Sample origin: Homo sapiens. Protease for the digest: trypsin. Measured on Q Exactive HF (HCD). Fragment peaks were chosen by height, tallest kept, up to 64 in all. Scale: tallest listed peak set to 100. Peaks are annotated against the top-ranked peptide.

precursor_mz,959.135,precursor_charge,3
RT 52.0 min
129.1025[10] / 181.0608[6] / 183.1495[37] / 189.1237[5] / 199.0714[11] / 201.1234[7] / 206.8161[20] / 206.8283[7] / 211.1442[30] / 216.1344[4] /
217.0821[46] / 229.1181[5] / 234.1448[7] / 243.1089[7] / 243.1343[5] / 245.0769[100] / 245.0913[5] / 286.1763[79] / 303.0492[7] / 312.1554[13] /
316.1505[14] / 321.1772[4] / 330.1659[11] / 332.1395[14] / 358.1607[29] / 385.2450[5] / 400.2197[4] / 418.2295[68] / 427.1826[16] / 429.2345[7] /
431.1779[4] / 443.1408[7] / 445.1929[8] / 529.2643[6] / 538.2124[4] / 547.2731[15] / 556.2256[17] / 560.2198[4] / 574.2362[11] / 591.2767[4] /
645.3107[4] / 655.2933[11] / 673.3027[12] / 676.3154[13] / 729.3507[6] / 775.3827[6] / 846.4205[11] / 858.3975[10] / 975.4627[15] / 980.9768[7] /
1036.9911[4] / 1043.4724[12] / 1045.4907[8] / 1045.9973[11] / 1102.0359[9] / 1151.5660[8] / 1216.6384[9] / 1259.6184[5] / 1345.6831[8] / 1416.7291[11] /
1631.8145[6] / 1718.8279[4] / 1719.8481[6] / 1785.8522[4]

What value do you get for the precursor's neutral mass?
The value is 2874.383 Da, the product of (m/z − 1.00728) and 3.

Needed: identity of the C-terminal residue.
That is lysine (K).

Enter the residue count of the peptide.
Residue count: 26.

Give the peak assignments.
{"y2": 234.1448, "y3": 321.1772, "y4": 418.2295, "y5": 547.2731, "y6": 676.3154, "y7": 775.3827, "y8": 846.4205, "y9": 975.4627, "y11": 1216.6384, "y12": 1345.6831, "y13": 1416.7291, "y15": 1631.8145, "y18(2+)": 980.9768, "y19(2+)": 1045.4907, "y20(2+)": 1102.0359, "y21(2+)": 1151.5660, "y23(2+)": 1259.6184, "b2": 245.0769, "b3": 358.1607, "b4": 445.1929, "b5": 574.2362, "b6": 673.3027, "y1-H2O": 129.1025, "y2-H2O": 216.1344, "y4-H2O": 400.2197, "y5-H2O": 529.2643, "y19-NH3(2+)": 1036.9911, "b4-H2O": 427.1826, "b5-H2O": 556.2256, "b6-H2O": 655.2933, "a2": 217.0821, "a3": 330.1659, "a6": 645.3107, "LS internal": 201.1234, "EV internal": 229.1181, "NQ internal": 243.1089, "EL internal": 243.1343, "SEV internal": 316.1505, "LSEV internal": 429.2345, "y19(2+) 13C": 1045.9973}

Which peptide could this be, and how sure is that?
DELSEVLENQSSQAELKEAVEEPSSK, probability 0.99

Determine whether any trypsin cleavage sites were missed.
1 missed: after K17.

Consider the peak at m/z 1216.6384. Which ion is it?
That's y11 at m/z 1216.6384, in other words the last 11 residues (LKEAVEEPSSK), charge 1+.

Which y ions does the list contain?
y2, y3, y4, y5, y6, y7, y8, y9, y11, y12, y13, y15, y18, y19, y20, y21 and y23.